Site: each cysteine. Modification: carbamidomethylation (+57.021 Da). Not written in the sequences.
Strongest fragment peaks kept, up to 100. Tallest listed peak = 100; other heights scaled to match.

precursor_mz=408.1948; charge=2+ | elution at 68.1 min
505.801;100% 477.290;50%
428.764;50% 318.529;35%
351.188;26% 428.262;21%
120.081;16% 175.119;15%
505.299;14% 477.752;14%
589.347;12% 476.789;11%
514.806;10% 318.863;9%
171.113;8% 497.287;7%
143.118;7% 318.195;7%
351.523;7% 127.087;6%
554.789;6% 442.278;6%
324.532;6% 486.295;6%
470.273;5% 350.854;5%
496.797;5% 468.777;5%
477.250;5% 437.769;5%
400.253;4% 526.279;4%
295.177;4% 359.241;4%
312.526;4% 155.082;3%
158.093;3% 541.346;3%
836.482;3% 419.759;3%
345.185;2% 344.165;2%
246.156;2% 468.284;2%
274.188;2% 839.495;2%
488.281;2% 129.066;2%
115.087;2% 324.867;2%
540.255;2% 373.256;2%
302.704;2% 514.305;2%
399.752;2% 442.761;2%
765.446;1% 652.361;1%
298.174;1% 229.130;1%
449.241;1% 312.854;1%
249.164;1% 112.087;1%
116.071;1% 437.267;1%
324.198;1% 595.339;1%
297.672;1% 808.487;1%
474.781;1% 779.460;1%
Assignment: GAFS(+79.97)VVR
Confidence: 90%
Precursor error: +1.5 ppm | Intensity explained: 12% | Bond coverage: 5 of 6 | Precursor neutral mass: 814.375 Da
Fragment annotation: imm R-NH3 = 112.087, imm F = 120.081, b2 = 129.066, y1-NH3 = 158.093, y1 = 175.119, y2 = 274.188, y5-H3PO4++ = 295.177, y5++ = 344.165, y3 = 373.256, y4-H3PO4 = 442.278, y4 = 540.255, y5-H3PO4 = 589.347

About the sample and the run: Sample origin: Homo sapiens. The sample: material: brain tissue, hippocampal formation; clinical group: Alzheimer's disease (Braak stage III-IV); extract: Fe(III)-IMAC phosphopeptide enrichment. The protein sample was treated with trypsin for digestion. Instrument: Q Exactive HF (fragmentation by HCD).